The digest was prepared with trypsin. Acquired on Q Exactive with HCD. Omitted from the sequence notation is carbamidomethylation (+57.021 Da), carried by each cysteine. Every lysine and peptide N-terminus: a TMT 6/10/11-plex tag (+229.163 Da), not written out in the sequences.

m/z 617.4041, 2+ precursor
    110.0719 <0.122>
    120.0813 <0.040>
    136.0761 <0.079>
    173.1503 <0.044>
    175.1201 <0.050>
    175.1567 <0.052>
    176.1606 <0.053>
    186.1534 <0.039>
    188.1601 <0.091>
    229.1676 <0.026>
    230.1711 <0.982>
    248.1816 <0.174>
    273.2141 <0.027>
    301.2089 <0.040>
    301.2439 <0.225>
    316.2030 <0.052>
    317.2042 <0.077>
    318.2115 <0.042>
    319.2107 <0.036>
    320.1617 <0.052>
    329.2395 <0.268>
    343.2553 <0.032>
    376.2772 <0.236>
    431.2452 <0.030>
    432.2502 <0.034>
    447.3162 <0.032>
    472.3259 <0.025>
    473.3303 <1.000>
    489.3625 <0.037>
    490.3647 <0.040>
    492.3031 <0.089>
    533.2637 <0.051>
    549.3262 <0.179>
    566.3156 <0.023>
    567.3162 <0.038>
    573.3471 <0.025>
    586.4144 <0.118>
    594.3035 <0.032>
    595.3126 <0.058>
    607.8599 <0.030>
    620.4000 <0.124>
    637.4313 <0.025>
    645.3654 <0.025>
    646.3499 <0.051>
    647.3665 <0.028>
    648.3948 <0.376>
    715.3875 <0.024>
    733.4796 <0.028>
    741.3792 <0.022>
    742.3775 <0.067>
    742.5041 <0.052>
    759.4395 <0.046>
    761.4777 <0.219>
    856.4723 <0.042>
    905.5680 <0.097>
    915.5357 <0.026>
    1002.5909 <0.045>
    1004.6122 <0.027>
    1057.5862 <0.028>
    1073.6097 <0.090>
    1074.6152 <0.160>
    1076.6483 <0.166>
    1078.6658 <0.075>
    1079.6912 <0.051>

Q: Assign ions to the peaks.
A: y1 +K (376.2772), y2 +P (473.3303), y3 +I (586.4144), y5 +GV (742.5041), y6 +Y (905.5680), b1 +V (329.2395), b2 +Y (492.3031), b3 +G (549.3262), b4 +V (648.3948), b5 +I (761.4777), a1 (301.2439), a4 (620.4000), a5 (733.4796), internal YGV (320.1617), imm Y (136.0761), cleaved tag (230.1711)

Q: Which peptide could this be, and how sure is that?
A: {"VYGVIPK": "99%"}

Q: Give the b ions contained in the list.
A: b1, b2, b3, b4 and b5.

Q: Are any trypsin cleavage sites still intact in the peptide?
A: No missed sites.

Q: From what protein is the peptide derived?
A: Ribonuclease T2 (RNASET2, O00584), residues 175 to 181.